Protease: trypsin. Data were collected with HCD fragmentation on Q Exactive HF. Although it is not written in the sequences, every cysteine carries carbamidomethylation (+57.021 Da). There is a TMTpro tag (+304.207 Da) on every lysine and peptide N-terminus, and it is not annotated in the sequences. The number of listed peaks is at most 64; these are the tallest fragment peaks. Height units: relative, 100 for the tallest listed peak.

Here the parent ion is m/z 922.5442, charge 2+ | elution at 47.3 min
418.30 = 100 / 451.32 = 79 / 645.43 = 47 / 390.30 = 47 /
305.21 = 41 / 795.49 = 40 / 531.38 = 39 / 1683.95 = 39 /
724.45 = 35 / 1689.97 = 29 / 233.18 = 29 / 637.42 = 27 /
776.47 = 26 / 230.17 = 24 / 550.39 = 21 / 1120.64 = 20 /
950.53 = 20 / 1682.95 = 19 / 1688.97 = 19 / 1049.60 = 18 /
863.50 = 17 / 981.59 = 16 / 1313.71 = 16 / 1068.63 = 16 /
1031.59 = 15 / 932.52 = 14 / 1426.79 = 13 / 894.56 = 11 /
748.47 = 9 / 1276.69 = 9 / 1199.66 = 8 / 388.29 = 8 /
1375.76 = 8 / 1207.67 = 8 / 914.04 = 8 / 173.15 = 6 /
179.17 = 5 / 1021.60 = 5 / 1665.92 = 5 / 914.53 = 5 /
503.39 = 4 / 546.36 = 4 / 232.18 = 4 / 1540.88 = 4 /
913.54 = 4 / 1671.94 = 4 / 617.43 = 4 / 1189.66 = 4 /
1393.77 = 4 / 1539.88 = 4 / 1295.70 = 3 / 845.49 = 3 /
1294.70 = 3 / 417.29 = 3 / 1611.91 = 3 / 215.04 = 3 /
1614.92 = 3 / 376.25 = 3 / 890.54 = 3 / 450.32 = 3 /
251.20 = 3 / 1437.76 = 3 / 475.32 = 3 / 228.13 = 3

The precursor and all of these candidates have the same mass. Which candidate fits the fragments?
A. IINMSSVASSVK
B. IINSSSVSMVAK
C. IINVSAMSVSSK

Answer A: IINMSSVASSVK. Tally of matched b and y ions: 22 for A, 8 for B and 10 for C.

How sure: 99%
Ion assignments: 451.32 y1+; 550.39 y2+; 637.42 y3+; 724.45 y4+; 795.49 y5+; 894.56 y6+; 981.59 y7+; 1068.63 y8+; 1199.66 y9+; 1313.71 y10+; 1426.79 y11+; 418.30 b1+; 531.38 b2+; 645.43 b3+; 776.47 b4+; 863.50 b5+; 950.53 b6+; 1049.60 b7+; 1120.64 b8+; 1207.67 b9+; 1294.70 b10+; 1393.77 b11+; 1295.70 y10-H2O+; 845.49 b5-H2O+; 932.52 b6-H2O+; 1031.59 b7-H2O+; 1189.66 b9-H2O+; 1276.69 b10-H2O+; 1375.76 b11-H2O+; 390.30 a1+; 503.39 a2+; 617.43 a3+; 748.47 a4+; 1021.60 a7+; 913.54 prec-H2O++; 914.04 prec-NH3++; 228.13 internal IN; 305.21 intact tag